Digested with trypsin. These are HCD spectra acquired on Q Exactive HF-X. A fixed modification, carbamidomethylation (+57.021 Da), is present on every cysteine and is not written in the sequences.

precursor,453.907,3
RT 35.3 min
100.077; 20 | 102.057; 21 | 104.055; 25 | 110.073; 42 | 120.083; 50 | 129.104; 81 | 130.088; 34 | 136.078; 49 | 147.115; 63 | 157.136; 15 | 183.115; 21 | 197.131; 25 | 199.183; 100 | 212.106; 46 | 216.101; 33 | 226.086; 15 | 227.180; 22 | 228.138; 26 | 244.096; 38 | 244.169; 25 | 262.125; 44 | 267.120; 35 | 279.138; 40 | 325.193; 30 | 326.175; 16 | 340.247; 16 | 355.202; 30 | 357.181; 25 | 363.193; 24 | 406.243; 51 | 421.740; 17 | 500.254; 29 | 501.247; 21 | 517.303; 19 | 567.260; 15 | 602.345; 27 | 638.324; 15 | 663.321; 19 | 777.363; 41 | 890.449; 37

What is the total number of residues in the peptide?
The peptide is 11 residues long.

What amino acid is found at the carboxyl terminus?
K (lysine).

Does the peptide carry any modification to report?
The answer is no.

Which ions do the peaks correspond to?
- imm(E), 102.057
- imm(H), 110.073
- y1-H2O, 129.104
- y1-NH3, 130.088
- imm(Y), 136.078
- y1, 147.115
- a2, 199.183
- b2, 227.180
- internal-LNE, 357.181
- y3, 363.193
- y4, 500.254
- y8-H2O(2+), 501.247
- y5, 663.321
- y6, 777.363
- y7, 890.449

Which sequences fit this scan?
ILNELNYHSEK (confident, 99%)